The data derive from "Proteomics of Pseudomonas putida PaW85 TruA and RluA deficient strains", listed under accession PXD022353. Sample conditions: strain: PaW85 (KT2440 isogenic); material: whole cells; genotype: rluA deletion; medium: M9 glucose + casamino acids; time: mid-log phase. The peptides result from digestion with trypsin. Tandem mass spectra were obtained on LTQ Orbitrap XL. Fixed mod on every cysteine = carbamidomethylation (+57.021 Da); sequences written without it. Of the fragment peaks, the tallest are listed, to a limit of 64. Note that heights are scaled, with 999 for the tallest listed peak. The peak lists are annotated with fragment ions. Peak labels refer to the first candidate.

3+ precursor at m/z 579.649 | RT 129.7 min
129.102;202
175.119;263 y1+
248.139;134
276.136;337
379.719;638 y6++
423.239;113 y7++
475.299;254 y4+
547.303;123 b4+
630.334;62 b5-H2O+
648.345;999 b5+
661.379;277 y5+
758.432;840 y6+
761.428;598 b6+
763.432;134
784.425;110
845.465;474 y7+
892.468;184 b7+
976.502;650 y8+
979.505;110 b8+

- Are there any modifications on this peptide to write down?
  Negative.

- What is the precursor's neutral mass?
  1735.925 Da; that is (m/z − 1.00728) times 3.

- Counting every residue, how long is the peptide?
  Residues: 14.

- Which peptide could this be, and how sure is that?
  1) RYLNTIMSPWATKR (0.99)

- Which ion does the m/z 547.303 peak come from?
  The peak at m/z 547.303 belongs to b4+, i.e. the first 4 residues (RYLN), charge 1+.

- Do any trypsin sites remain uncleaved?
  2: after R1 and K13.

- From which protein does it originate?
  Protein kinase (yeaG, Q88QU0), residues 166 to 179.

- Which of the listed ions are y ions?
  y1, y4, y5, y6, y7 and y8.